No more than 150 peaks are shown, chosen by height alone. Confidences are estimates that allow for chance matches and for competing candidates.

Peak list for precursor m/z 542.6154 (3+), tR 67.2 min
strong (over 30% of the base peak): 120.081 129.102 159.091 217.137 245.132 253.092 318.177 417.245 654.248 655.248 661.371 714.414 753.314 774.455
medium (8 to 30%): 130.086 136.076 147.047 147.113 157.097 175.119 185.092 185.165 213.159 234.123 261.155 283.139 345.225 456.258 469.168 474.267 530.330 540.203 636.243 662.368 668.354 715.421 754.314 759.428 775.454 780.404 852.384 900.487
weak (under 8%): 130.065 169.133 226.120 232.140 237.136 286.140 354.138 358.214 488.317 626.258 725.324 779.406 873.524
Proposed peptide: DHTDANVVIMLVGNK (confidence 99%)
PTMs: none
Calculated monoisotopic mass: 1624.8243 Da
Precursor error: +0.0 ppm
Bonds covered: 13 of 14
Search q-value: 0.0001
Source protein: Ras-related protein RABA1e (RABA1E, O49513)
Position in protein: 113-127
Species: Arabidopsis thaliana
Neutral mass: 1624.824 Da
Residues the ladder does not order: D1-H2
Fragment assignments:
654.248 → b6
753.314 → b7
318.177 → y3
129.102 → y1-H2O
417.245 → y4
253.092 → b2
661.371 → y6
774.455 → y7
245.132 → internal IM
217.137 → internal IM-CO
655.248 → b6 isotope
540.203 → b5
530.330 → y5
852.384 → b8
754.314 → b7 isotope
469.168 → b4
775.454 → y7 isotope
213.159 → internal VI
147.113 → y1
157.097 → internal VG
185.165 → internal VI-CO
636.243 → b6-H2O
261.155 → y2
130.086 → y1-NH3
354.138 → b3
358.214 → internal IML
725.324 → a7
873.524 → y8

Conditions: The sample under study is from Arabidopsis thaliana. Sample details: strain: Col-0; material: roots; treatment: naphthyl acetic acid; dose: 5 µM; time: 3 days after treatment (17 days growth); medium: 0.3x Murashige and Skoog, 1% sucrose, liquid; extract: anti-GFP co-immunoprecipitation of crosslinked microsomes. enzyme=trypsin. Recorded on Q Exactive.